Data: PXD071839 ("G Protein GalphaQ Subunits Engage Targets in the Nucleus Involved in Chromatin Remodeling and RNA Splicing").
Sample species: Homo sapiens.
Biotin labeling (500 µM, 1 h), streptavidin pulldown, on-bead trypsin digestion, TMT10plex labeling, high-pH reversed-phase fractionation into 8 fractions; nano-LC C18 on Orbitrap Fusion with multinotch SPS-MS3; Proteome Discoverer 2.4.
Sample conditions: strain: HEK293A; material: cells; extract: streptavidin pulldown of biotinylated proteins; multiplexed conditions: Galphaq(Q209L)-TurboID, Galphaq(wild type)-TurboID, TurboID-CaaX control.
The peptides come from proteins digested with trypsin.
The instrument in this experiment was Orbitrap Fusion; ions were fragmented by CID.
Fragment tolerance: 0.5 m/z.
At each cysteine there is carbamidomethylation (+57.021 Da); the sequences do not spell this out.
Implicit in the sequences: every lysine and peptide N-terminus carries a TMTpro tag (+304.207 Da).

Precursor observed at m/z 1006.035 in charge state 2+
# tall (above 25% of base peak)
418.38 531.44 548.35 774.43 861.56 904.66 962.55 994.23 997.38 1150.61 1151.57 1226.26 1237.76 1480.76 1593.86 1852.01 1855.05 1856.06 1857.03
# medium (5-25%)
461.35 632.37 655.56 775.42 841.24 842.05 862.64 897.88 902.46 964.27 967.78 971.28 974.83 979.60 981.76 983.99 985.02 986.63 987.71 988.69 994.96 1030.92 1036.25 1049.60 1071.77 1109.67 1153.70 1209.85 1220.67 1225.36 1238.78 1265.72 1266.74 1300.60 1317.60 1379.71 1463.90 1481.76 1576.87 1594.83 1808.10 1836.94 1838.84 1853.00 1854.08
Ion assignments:
418.38 → b1
531.44 → b2
548.35 → y4
632.37 → b3
774.43 → y6
775.42 → y6 M+1
861.56 → b5
862.64 → b5 M+1
902.46 → y7
962.55 → b6
997.38 → p-H2O^2+
1049.60 → y8
1109.67 → b7
1150.61 → y9
1151.57 → y9 M+1
1220.67 → b8-NH3
1237.76 → b8
1238.78 → b8 M+1
1265.72 → y10
1266.74 → y10 M+1
1379.71 → y11
1463.90 → b10
1480.76 → y12
1481.76 → y12 M+1
1576.87 → b11
1593.86 → y13
1594.83 → y13 M+1
1836.94 → b13
ID: LITNDTFQPEIMER [confident]
Mods: only the fixed ones
Chemical formula: C82[13C]7H144N20[15N]2O28S
Monoisotopic mass: 2010.0417 Da
Share of listed intensity explained: 57%
Bond coverage: 11 of 13
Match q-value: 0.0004
Protein's organism: Homo sapiens
Neutral mass: 2010.055 Da
Residues the ladder does not order: P9-E10, M12-E13